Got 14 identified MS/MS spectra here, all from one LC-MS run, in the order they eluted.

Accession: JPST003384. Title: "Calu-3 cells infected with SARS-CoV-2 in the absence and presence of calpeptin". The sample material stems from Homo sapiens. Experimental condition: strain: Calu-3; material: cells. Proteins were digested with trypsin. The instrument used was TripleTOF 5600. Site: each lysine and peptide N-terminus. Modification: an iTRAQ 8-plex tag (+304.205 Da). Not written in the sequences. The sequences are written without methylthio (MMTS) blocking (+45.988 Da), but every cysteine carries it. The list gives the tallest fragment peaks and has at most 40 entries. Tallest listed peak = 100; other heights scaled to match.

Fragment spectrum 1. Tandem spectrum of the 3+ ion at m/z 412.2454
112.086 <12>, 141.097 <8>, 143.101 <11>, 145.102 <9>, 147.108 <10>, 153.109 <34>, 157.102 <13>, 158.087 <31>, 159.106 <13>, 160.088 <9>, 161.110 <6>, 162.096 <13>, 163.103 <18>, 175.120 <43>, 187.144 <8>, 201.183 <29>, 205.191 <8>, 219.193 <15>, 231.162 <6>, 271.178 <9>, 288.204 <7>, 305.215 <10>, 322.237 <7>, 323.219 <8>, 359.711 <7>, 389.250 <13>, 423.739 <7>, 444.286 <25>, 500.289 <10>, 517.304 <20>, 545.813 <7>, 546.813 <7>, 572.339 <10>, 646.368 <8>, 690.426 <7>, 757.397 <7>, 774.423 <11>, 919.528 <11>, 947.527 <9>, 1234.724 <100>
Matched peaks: y_1+ +R (175.120); y_2+ +L (288.204); y_3+ +T (389.250); y_4+ +Q (517.304); y_6+ +QE (774.423); b_1++ +R (231.162); b_3++ +QE (359.711); b_4++ +Q (423.739); b_5+ +T (947.527); y_2-NH3+ (271.178); y_4-NH3+ (500.289); y_6-NH3+ (757.397); b_2-NH3+ (572.339); a_3+ (690.426); a_5+ (919.528); precursor+ (1234.724); imm R-NH3 (112.086); whole tag (305.215)
Rank 1: RQEQTLR [0.99]

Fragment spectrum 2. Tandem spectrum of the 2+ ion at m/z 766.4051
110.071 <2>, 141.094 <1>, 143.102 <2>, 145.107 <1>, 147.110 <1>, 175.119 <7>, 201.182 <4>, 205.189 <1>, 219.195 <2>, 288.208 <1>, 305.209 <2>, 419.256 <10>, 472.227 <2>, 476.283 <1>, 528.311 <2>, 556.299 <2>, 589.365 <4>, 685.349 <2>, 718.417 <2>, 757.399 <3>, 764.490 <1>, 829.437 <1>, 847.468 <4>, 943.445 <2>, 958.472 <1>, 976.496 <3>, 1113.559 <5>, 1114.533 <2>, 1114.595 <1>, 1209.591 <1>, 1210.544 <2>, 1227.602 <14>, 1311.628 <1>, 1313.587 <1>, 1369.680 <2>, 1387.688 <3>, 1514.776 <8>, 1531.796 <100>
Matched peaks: y_1+ +R (175.119); y_2+ +L (288.208); y_4+ +ST (476.283); y_5+ +I (589.365); y_6+ +E (718.417); y_7+ +E (847.468); y_8+ +E (976.496); y_9+ +H (1113.559); b_1+ +N (419.256); b_3+ +HE (685.349); b_5+ +EE (943.445); b_5++ (472.227); y_7-H2O+ (829.437); y_8-H2O+ (958.472); b_8-NH3+ (1227.602); a_2+ (528.311); precursor-H2O++ (757.399); imm H (110.071)
Rank 1: NHEEEISTLR [0.99]

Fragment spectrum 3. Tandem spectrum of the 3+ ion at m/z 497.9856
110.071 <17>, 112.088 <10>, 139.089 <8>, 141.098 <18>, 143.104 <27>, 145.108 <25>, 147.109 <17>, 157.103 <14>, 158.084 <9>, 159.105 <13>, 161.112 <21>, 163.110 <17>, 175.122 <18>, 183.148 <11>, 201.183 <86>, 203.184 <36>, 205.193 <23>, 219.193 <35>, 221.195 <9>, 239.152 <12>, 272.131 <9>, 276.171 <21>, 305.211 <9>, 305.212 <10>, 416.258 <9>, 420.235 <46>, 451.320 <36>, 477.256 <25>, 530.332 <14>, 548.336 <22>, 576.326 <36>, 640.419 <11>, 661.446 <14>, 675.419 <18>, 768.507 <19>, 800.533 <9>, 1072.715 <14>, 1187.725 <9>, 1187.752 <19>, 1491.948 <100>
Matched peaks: y_1+ +K (451.320); y_3+ +PL (661.446); y_7+ (1072.715); b_1+ +D (420.235); b_2+ +G (477.256); b_3+ +V (576.326); b_5++ +VR (416.258); y_4-NH3+ (800.533); a_3+ (548.336); whole tag (305.211)
Rank 1: DGVVRPLK [0.98]

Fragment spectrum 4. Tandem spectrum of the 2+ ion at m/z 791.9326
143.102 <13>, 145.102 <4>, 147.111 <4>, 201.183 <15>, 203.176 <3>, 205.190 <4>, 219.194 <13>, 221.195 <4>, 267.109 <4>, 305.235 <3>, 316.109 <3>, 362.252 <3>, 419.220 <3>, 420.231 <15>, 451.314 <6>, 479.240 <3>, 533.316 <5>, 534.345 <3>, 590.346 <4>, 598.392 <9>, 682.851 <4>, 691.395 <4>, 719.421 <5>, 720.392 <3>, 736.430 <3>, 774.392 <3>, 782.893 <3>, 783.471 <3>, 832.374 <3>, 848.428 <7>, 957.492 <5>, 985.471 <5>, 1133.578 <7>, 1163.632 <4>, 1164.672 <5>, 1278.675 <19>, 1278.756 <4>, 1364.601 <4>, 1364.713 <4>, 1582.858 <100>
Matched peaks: y_1+ +K (451.314); y_2+ +F (598.392); y_7+ (1163.632); b_1+ +D (420.231); b_2+ +L (533.316); b_3+ +G (590.346); b_5+ +EE (848.428); b_6+ +H (985.471); a_6+ (957.492); precursor+ (1582.858)
Rank 1: DLGEEHFK [0.99]

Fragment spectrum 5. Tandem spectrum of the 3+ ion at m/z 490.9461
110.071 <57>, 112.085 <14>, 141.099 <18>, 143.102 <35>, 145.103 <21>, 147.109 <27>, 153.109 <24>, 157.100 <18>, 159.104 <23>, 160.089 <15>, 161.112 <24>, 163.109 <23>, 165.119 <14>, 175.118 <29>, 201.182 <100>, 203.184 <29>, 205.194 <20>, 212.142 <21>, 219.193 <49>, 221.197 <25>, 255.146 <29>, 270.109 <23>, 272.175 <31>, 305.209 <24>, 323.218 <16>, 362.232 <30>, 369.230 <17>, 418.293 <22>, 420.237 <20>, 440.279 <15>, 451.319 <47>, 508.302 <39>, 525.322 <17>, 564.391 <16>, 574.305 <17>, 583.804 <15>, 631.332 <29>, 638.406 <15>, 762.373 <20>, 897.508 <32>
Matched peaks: y_1+ +R (175.118); y_2+ +P (272.175); y_4+ +PR (525.322); y_5+ +L (638.406); y_8+ +GMA (897.508); b_1+ +G (362.232); b_3+ +PD (574.305); b_4+ +G (631.332); b_5+ +M (762.373); y_2-NH3+ (255.146); y_4-NH3+ (508.302); PDG internal (270.109); whole tag (305.209)
Rank 1: GPDGMALPRPR [0.99]

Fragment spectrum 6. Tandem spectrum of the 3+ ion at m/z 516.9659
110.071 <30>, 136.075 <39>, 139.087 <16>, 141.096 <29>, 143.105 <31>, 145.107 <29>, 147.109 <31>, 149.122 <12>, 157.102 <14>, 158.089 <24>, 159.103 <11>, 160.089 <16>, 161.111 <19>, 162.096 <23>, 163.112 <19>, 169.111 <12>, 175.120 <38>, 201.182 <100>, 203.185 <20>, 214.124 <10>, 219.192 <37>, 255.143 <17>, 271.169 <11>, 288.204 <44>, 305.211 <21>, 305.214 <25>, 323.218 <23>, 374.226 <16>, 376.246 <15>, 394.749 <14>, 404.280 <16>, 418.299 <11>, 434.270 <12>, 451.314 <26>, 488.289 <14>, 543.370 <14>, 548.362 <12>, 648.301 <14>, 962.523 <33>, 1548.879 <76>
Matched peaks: y_1+ +R (175.120); y_6+ (648.301); b_1+ +V (404.280); b_4++ +RVE (394.749); y_2-NH3+ (255.143); precursor+ (1548.879); whole tag (305.214)
Rank 1: VRVELSTGMPR [0.90]

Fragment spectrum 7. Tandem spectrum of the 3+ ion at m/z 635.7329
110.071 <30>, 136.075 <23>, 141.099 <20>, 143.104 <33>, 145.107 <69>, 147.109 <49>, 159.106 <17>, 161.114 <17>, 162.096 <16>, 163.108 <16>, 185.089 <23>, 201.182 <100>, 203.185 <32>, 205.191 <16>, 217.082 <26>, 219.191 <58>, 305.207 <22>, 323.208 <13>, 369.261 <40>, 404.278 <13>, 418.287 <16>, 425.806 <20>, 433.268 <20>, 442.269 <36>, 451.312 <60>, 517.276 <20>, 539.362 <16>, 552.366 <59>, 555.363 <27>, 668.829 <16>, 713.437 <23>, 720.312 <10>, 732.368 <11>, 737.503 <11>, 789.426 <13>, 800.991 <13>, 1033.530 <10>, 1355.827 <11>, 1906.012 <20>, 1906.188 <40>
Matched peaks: y_1+ +K (451.312); y_3+ +YV (713.437); b_1+ +K (737.503); b_1++ (369.261); b_2++ +L (425.806); b_4++ +IN (539.362); b_6+ +DY (1355.827); imm Y (136.075)
Rank 1: KLINDYVK [0.98]

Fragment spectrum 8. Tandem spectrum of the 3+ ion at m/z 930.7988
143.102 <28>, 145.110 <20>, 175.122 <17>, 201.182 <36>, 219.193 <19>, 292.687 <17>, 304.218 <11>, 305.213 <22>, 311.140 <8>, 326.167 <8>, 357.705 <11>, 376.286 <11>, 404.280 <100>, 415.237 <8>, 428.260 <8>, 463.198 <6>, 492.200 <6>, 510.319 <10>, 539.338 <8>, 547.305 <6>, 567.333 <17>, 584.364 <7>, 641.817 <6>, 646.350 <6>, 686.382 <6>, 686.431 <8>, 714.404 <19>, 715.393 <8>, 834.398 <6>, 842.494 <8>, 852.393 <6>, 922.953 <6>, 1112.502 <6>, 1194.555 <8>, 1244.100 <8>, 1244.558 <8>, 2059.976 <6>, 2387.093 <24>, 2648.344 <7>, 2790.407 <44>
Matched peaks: y_1+ +R (175.122); y_5+ (584.364); y_5++ (292.687); y_13++ (641.817); y_18++ (834.398); y_23++ (1112.502); y_24+ +Y (2387.093); b_1+ +V (404.280); b_2+ +Y (567.333); b_3+ +F (714.404); y_4-NH3+ (510.319); b_19-H2O+ (2059.976); a_1+ (376.286); a_3+ (686.431); YF internal (311.140); whole tag (305.213)
Rank 1: VYFQSPPGAAGEGPGGADDEGPVRR [0.90]

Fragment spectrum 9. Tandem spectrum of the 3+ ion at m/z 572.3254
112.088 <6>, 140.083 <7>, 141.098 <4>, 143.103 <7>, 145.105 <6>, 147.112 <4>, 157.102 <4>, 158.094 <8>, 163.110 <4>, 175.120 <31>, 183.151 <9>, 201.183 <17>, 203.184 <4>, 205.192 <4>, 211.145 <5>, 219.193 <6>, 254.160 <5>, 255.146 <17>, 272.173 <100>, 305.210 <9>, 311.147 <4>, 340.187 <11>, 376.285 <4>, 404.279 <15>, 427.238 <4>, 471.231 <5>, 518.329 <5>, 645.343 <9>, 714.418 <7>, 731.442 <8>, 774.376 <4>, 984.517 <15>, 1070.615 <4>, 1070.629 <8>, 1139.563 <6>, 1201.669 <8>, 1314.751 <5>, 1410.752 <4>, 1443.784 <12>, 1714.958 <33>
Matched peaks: y_1+ +R (175.120); y_2+ +P (272.173); y_5+ +MIE (645.343); y_6+ +E (774.376); y_8+ +PL (984.517); b_1+ +V (404.279); b_2+ +N (518.329); b_4+ +GR (731.442); b_7+ +PLE (1070.629); b_8+ +M (1201.669); b_9+ +I (1314.751); b_10+ +E (1443.784); y_1-NH3+ (158.094); y_2-H2O+ (254.160); y_2-NH3+ (255.146); b_4-NH3+ (714.418); a_1+ (376.285); precursor+ (1714.958); PL-CO internal (183.151); PL internal (211.145); PLE internal (340.187); PLEM internal (471.231); imm R-NH3 (112.088)
Rank 1: VNGRPLEMIEPR [0.99]

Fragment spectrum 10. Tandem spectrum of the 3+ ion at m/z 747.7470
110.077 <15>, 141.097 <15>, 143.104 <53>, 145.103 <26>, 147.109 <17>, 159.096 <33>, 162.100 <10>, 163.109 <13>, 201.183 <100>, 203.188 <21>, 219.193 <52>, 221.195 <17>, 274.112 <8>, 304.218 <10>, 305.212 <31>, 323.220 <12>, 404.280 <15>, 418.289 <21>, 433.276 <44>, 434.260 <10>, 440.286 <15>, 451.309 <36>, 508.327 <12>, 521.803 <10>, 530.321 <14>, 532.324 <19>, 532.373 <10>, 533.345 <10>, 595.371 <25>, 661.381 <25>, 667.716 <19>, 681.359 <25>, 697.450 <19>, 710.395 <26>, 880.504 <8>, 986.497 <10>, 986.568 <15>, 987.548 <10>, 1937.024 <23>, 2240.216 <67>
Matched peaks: y_3+ +SGK (595.371); y_4+ +D (710.395); y_6+ +GL (880.504); b_9++ (681.359); b_7-H2O++ (521.803); whole tag (305.212)
Rank 1: NRPTSISWDGLDSGK [0.90]

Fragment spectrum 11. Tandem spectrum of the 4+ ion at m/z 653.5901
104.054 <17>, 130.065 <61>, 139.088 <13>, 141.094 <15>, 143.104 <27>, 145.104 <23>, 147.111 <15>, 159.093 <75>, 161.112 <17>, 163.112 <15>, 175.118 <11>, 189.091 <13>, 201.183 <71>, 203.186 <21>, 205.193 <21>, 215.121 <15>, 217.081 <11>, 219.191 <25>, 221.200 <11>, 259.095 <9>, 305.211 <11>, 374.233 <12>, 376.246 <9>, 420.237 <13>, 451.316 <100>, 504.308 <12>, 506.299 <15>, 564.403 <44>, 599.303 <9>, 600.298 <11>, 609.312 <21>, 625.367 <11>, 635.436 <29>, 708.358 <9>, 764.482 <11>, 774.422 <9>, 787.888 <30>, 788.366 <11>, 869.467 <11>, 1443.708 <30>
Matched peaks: y_1+ +K (451.316); y_2+ +I (564.403); y_3+ +A (635.436); y_4+ +E (764.482); b_1+ +D (420.237); b_9++ (609.312); b_11+ +PE (1443.708); b_12++ +M (787.888); y_4-NH3++ (374.233); b_9-H2O++ (600.298); SE internal (217.081); imm M (104.054); imm W (159.093); whole tag (305.211)
Rank 1: DNTRPGANSPEMWSEAIK [0.90]

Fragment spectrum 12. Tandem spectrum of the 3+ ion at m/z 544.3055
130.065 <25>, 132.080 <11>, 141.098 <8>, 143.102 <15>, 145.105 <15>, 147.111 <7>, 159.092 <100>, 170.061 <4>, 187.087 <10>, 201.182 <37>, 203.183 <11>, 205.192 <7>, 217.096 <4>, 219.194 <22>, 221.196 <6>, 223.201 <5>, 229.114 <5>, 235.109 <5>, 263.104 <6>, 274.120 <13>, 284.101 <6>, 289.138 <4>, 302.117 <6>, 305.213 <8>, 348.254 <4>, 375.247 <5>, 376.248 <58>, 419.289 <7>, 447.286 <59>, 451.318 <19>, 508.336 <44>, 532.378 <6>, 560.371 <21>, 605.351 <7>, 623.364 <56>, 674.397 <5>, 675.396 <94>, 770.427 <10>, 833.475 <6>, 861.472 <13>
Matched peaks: y_1+ +K (451.318); y_2+ +G (508.336); y_3+ +D (623.364); y_4+ +F (770.427); b_1+ +A (376.248); b_2+ +A (447.286); b_3+ +I (560.371); b_4+ +D (675.396); b_5+ +W (861.472); y_3-H2O+ (605.351); a_1+ (348.254); a_2+ (419.289); a_3+ (532.378); a_5+ (833.475); FD-CO internal (235.109); FD internal (263.104); imm W (159.092); whole tag (305.213)
Rank 1: AAIDWFDGK [0.99]

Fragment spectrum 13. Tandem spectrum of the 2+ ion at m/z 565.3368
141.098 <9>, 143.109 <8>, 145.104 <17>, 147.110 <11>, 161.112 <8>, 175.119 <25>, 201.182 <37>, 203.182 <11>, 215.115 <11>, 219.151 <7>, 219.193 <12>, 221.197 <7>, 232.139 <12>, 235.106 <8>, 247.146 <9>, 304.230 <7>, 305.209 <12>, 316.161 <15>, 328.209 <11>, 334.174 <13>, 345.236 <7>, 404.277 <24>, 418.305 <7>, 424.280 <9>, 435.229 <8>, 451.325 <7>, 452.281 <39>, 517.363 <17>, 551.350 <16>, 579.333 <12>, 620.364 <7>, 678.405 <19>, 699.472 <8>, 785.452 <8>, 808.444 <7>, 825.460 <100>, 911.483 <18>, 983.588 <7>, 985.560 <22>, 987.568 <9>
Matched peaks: y_1+ +R (175.119); y_2+ +G (232.139); y_5+ +SFL (579.333); y_6+ +V (678.405); b_1+ +F (452.281); b_2+ +V (551.350); b_4+ +SF (785.452); y_2-NH3+ (215.115); b_3-H2O+ (620.364); a_1+ (424.280); VSF internal (334.174)
Rank 1: FVSFLGR [0.95]

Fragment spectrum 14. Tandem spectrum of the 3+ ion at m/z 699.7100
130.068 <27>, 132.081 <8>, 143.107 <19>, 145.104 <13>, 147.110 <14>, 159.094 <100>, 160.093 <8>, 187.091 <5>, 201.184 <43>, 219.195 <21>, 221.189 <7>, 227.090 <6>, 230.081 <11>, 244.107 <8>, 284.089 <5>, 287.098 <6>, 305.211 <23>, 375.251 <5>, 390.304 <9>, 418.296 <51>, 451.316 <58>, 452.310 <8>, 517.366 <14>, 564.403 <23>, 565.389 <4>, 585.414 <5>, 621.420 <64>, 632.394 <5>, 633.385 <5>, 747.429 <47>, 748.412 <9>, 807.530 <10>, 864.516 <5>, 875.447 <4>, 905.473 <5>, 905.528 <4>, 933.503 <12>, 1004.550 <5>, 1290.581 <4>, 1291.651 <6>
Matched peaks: y_1+ +K (451.316); y_2+ +L (564.403); y_3+ +G (621.420); y_5+ +GW (864.516); b_1+ +I (418.296); b_2+ +V (517.366); b_3+ +D (632.394); b_4+ +D (747.429); b_5+ +W (933.503); b_6+ +A (1004.550); a_1+ (390.304); GW internal (244.107); NDG internal (287.098); imm W (159.094); whole tag (305.211)
Rank 1: IVDDWANDGWGLK [0.99]